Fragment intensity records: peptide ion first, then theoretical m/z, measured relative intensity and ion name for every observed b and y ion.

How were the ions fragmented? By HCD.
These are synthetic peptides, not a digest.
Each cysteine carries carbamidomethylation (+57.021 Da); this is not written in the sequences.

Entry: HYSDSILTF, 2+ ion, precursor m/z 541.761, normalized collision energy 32
166.086 <1.00> [y1]
267.134 <0.63> [y2]
301.130 <0.34> [b2]
503.188 <0.17> [b4]
590.221 <0.32> [b5]
703.305 <0.68> [b6]
816.389 <0.44> [b7]

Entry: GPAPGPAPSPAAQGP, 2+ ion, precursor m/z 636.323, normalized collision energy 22
116.071 <0.34> [y1]
155.081 <0.06> [b2]
173.092 <1.00> [y2]
226.119 <0.20> [b3]
301.151 <0.18> [y3]
323.171 <0.04> [b4]
372.188 <0.07> [y4]
380.193 <0.05> [b5]
443.225 <0.01> [y5]
477.246 <0.02> [b6]
540.278 <0.15> [y6]
548.283 <0.36> [b7]
627.310 <0.23> [y7]
645.336 <0.02> [b8]
724.362 <0.25> [y8]
732.367 <0.18> [b9]
795.400 <0.01> [y9]
892.452 <0.02> [y10]
900.457 <0.17> [b11]
949.474 <0.01> [y11]
971.495 <0.29> [b12]
1046.526 <0.13> [y12]
1099.553 <0.65> [b13]
1156.575 <0.22> [b14]

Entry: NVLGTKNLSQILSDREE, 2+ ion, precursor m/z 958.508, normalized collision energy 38
148.060 <0.03> [y1]
214.119 <1.00> [b2]
277.103 <0.02> [y2]
327.203 <0.28> [b3]
384.224 <0.07> [b4]
433.204 <0.70> [y3]
485.272 <0.03> [b5]
548.231 <0.10> [y4]
635.263 <0.36> [y5]
716.376 <0.07> [y12++]
727.410 <0.07> [b7]
748.347 <0.41> [y6]
795.410 <0.04> [y14++]
840.494 <0.03> [b8]
851.952 <0.03> [y15++]
861.431 <0.28> [y7]
901.486 <0.04> [y16++]
989.490 <0.24> [y8]
1055.584 <0.03> [b10]
1076.522 <0.77> [y9]
1189.606 <0.42> [y10]
1303.649 <0.70> [y11]
1431.744 <0.23> [y12]
1532.792 <0.11> [y13]
1589.813 <0.35> [y14]
1702.897 <0.15> [y15]

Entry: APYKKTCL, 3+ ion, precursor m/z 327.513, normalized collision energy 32
132.102 <0.27> [y1]
169.097 <0.15> [b2]
292.133 <0.66> [y2]
393.180 <0.30> [y3]
406.720 <0.22> [y6++]
455.247 <0.19> [y7++]
521.275 <1.00> [y4]
649.370 <0.98> [y5]
812.433 <0.56> [y6]

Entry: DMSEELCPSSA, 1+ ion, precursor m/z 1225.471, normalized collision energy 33
177.087 <0.10> [y2]
247.075 <0.21> [b2]
264.119 <0.16> [y3]
334.107 <0.18> [b3]
361.172 <1.00> [y4]
463.149 <0.20> [b4]
521.202 <0.72> [y5]
592.192 <0.67> [b5]
705.276 <0.32> [b6]
865.307 <0.07> [b7]

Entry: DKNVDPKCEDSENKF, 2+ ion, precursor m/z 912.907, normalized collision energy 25
244.129 <0.08> [b2]
294.181 <0.07> [y2]
358.172 <0.06> [b3]
408.224 <0.09> [y3]
457.241 <0.13> [b4]
572.267 <1.00> [b5]
624.299 <0.16> [y5]
766.320 <0.09> [b13++]
791.346 <0.16> [y13++]
830.368 <0.61> [b14++]
855.394 <0.21> [y14++]
1028.399 <0.05> [y8]
1201.515 <0.11> [b10]
1253.547 <0.66> [y10]
1368.574 <0.05> [y11]
1417.590 <0.05> [b12]

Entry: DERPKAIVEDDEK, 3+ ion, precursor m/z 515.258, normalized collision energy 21
147.113 <0.06> [y1]
276.155 <0.41> [y2]
313.666 <0.02> [b5++]
349.185 <0.03> [b6++]
367.664 <0.02> [y6++]
391.182 <0.03> [y3]
401.178 <0.02> [b3]
405.727 <0.12> [b7++]
424.206 <0.03> [y7++]
455.261 <0.06> [b8++]
459.724 <0.01> [y8++]
519.783 <0.04> [b9++]
577.296 <0.12> [b10++]
626.326 <0.09> [b5]
634.810 <1.00> [b11++]
697.363 <0.03> [b6]
699.331 <0.10> [b12++]
734.320 <0.14> [y6]
847.404 <0.02> [y7]